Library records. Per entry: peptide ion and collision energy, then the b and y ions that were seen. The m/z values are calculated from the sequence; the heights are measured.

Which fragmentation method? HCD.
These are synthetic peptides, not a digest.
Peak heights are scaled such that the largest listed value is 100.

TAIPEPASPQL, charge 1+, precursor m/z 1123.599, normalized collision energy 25
<286.176, 2> = b3+
<357.213, 21> = y3+
<444.245, 9> = y4+
<512.271, 3> = b5+
<612.335, 79> = y6+
<680.361, 6> = b7+
<741.378, 1> = y7+
<767.393, 32> = b8+
<838.430, 100> = y8+
<951.515, 10> = y9+
<992.505, 4> = b10+

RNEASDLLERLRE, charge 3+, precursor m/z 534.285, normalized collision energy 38
<148.060, 16> = y1+
<287.177, 15> = y4++
<304.162, 3> = y2+
<337.149, 3> = b6++
<351.698, 3> = y5++
<393.691, 1> = b7++
<400.194, 4> = b3+
<408.240, 5> = y6++
<417.246, 9> = y3+
<464.782, 100> = y7++
<471.231, 5> = b4+
<522.296, 5> = y8++
<558.263, 5> = b5+
<565.812, 10> = y9++
<573.347, 3> = y4+
<592.805, 6> = b10++
<601.330, 22> = y10++
<649.347, 4> = b11++
<665.852, 3> = y11++
<673.290, 100> = b6+
<702.389, 2> = y5+
<786.374, 19> = b7+
<1028.501, 4> = b9+

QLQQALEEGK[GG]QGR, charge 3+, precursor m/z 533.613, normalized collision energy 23
<175.119, 10> = y1+
<232.140, 20> = y2+
<242.150, 24> = b2+
<301.672, 8> = y4++
<330.183, 31> = y5++
<360.199, 28> = y3+
<370.208, 11> = b3+
<394.704, 31> = y6++
<459.225, 53> = y7++
<498.267, 17> = b4+
<515.767, 55> = y8++
<551.286, 100> = y9++
<569.304, 23> = b5+
<602.337, 12> = y4+
<615.315, 67> = y10++
<659.358, 47> = y5+
<679.345, 57> = y11++
<684.349, 7> = b11++
<735.887, 6> = y12++
<788.401, 46> = y6+
<917.444, 31> = y7+
<1030.528, 7> = y8+

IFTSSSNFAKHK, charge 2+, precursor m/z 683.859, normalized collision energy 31
<147.113, 12> = y1+
<261.160, 63> = b2+
<284.172, 31> = y2+
<362.207, 13> = b3+
<412.267, 11> = y3+
<449.239, 1> = b4+
<459.743, 5> = y8++
<483.304, 10> = y4+
<503.259, 13> = y9++
<536.271, 5> = b5+
<553.783, 58> = y10++
<610.807, 4> = b11++
<627.317, 55> = y11++
<630.372, 6> = y5+
<744.415, 10> = y6+
<831.447, 19> = y7+
<884.415, 2> = b8+
<918.479, 30> = y8+
<1005.511, 48> = y9+
<1106.559, 100> = y10+
<1220.606, 1> = b11+
<1253.627, 11> = y11+

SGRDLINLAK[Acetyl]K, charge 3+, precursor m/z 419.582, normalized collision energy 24
<147.113, 4> = y1+
<208.598, 4> = b4++
<251.173, 5> = y4++
<265.140, 7> = b5++
<301.162, 1> = b3+
<317.218, 27> = y2+
<321.682, 3> = b6++
<378.704, 8> = b7++
<388.255, 71> = y3+
<416.189, 16> = b4+
<435.246, 2> = b8++
<501.340, 40> = y4+
<529.273, 100> = b5+
<585.354, 2> = y10++
<615.382, 87> = y5+
<642.357, 42> = b6+
<756.400, 35> = b7+
<940.521, 1> = b9+

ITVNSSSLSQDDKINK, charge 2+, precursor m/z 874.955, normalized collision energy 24
<261.156, 50> = y2+
<718.355, 75> = y13++
<767.889, 100> = y14++
<818.413, 75> = y15++
<947.479, 75> = y8+
<1147.595, 50> = y10+
<1234.627, 50> = y11+
<1321.659, 50> = y12+
<1435.702, 50> = y13+
<1488.754, 25> = b14+

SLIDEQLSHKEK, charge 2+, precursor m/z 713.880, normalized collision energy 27
<147.113, 24> = y1+
<201.123, 76> = b2+
<404.250, 15> = y3+
<429.234, 19> = b4+
<499.767, 18> = y8++
<541.309, 25> = y4+
<557.280, 44> = y9++
<613.822, 100> = y10++
<628.341, 52> = y5+
<640.828, 25> = b11++
<670.364, 35> = y11++
<869.484, 34> = y7+
<998.527, 41> = y8+
<1113.553, 78> = y9+
<1151.605, 28> = b10+
<1226.638, 46> = y10+
<1280.648, 24> = b11+

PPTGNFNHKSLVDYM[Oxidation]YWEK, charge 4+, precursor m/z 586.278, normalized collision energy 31
<147.113, 28> = y1+
<195.113, 2> = b2+
<276.155, 30> = y2+
<296.160, 2> = b3+
<313.153, 4> = y4++
<353.182, 2> = b4+
<386.670, 4> = y5++
<398.540, 2> = b11+++
<433.201, 6> = b8++
<462.235, 41> = y3+
<467.225, 13> = b5+
<468.202, 15> = y6++
<469.905, 22> = b13+++
<497.249, 28> = b9++
<524.260, 12> = b14+++
<540.765, 24> = b10++
<573.272, 3> = b15+++
<597.307, 31> = b11++
<614.293, 9> = b6+
<625.298, 100> = y4+
<646.841, 34> = b12++
<704.354, 54> = b13++
<728.336, 19> = b7+
<749.018, 2> = y18+++
<772.333, 47> = y5+
<785.886, 29> = b14++
<859.404, 10> = b15++
<865.395, 17> = b8+
<935.397, 15> = y6+
<940.935, 4> = b16++
<1050.424, 19> = y7+
<1149.492, 2> = y8+
<1292.675, 1> = b12+

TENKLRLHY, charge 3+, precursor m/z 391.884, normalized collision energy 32
<182.081, 76> = y1+
<231.098, 30> = b2+
<294.666, 2> = y4++
<319.140, 41> = y2+
<345.140, 2> = b3+
<351.208, 12> = y5++
<371.714, 8> = b6++
<415.256, 39> = y6++
<428.256, 4> = b7++
<472.277, 87> = y7++
<496.785, 22> = b8++
<536.799, 41> = y8++
<588.325, 41> = y4+
<701.409, 100> = y5+
<742.421, 6> = b6+
<829.504, 24> = y6+
<855.505, 4> = b7+
<943.547, 3> = y7+

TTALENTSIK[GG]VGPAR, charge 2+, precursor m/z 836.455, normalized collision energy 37
<175.119, 20> = y1+
<203.103, 19> = b2+
<274.140, 39> = b3+
<343.209, 12> = y3+
<400.230, 83> = y4+
<499.299, 36> = y5+
<741.437, 46> = y6+
<854.521, 41> = y7+
<941.553, 91> = y8+
<1042.600, 74> = y9+
<1156.643, 100> = y10+
<1285.686, 85> = y11+
<1398.770, 20> = y12+

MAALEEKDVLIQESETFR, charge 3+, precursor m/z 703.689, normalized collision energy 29
<175.119, 10> = y1+
<203.085, 31> = b2+
<274.122, 34> = b3+
<322.187, 5> = y2+
<423.235, 13> = y3+
<448.709, 5> = y7++
<505.251, 4> = y8++
<552.278, 12> = y4+
<639.310, 56> = y5+
<645.291, 3> = b6+
<732.888, 4> = y12++
<768.352, 75> = y6+
<773.386, 4> = b7+
<797.410, 5> = y13++
<861.931, 13> = y14++
<888.413, 18> = b8+
<896.411, 100> = y7+
<918.473, 12> = y15++
<953.991, 19> = y16++
<987.482, 40> = b9+
<989.510, 15> = y17++
<1009.495, 41> = y8+
<1100.566, 51> = b10+
<1122.579, 15> = y9+
<1213.650, 11> = b11+
<1336.674, 4> = y11+

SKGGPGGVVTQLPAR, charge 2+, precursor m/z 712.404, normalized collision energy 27
<175.119, 10> = y1+
<216.134, 49> = b2+
<271.140, 15> = b7++
<273.156, 11> = b3+
<330.177, 22> = b4+
<343.209, 56> = y3+
<456.293, 19> = y4+
<484.251, 7> = b6+
<541.273, 4> = b7+
<547.819, 40> = y11++
<576.330, 14> = y12++
<584.352, 12> = y5+
<604.841, 37> = y13++
<640.341, 26> = b8+
<668.888, 26> = y14++
<685.399, 46> = y6+
<739.410, 20> = b9+
<784.468, 61> = y7+
<840.457, 3> = b10+
<883.536, 22> = y8+
<940.557, 23> = y9+
<968.516, 8> = b11+
<997.579, 15> = y10+
<1081.600, 29> = b12+
<1094.632, 60> = y11+
<1151.653, 27> = y12+
<1208.675, 100> = y13+
<1249.690, 4> = b14+

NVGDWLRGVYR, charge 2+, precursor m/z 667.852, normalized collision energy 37
<136.074, 12> = imm Y
<175.119, 100> = y1+
<214.119, 23> = b2+
<338.182, 7> = y2+
<475.272, 99> = y7++
<494.272, 27> = y4+
<561.296, 9> = y9++
<610.830, 8> = y10++
<841.432, 52> = b7+
<898.453, 13> = b8+
<1121.585, 8> = y9+
<1160.585, 16> = b10+